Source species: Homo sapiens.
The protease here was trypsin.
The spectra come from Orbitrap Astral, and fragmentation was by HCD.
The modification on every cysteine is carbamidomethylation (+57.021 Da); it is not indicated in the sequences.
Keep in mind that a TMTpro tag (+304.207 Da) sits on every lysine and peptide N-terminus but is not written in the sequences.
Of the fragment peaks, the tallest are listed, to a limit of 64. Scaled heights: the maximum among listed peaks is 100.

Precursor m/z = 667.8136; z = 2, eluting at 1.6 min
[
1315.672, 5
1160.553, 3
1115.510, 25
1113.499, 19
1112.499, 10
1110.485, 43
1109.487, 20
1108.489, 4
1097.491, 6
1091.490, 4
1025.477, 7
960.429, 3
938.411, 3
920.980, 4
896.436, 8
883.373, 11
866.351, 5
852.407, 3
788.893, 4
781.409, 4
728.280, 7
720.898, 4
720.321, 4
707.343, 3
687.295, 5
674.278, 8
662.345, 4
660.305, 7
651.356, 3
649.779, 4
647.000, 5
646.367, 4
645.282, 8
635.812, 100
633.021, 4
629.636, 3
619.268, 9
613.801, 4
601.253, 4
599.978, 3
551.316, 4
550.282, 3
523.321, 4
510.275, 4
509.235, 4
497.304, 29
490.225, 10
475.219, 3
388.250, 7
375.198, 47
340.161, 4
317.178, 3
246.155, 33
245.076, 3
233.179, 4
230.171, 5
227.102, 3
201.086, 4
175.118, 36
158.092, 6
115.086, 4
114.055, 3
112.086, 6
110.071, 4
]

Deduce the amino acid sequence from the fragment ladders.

The precursor, m/z 667.8136 with charge state 2+, has neutral mass 1333.613 Da.

y ladder (C-terminus first), start = water + proton (19.018):
y1 175.118: +156.100 = R
y2 246.155: +71.037 = A
y3 375.198: +129.043 = E
y4 490.225: +115.027 = D
y5 619.268: +129.043 = E
y6 720.321: +101.053 = T
y7 883.373: +163.052 = Y
Delta (MH+ - last y): 451.25 = M(+15.99) with the terminal +304.21

Spectrum assigned to M[Oxidation]YTEDEAR (calc. 1333.614 Da).

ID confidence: almost certain, 99%
Labelled peaks: 635.812 = precursor-CH4SO²⁺, 375.198 = y3, 175.118 = y1, 246.155 = y2, 883.373 = y7, 490.225 = y4, 619.268 = y5, 896.436 = b5-CH4SO, 1025.477 = b6-CH4SO, 158.092 = y1-NH3, 112.086 = imm(R-NH3), 866.351 = y7-NH3, 551.316 = b2-CH4SO, 601.253 = y5-H2O, 781.409 = b4-CH4SO, 720.321 = y6, 960.429 = b5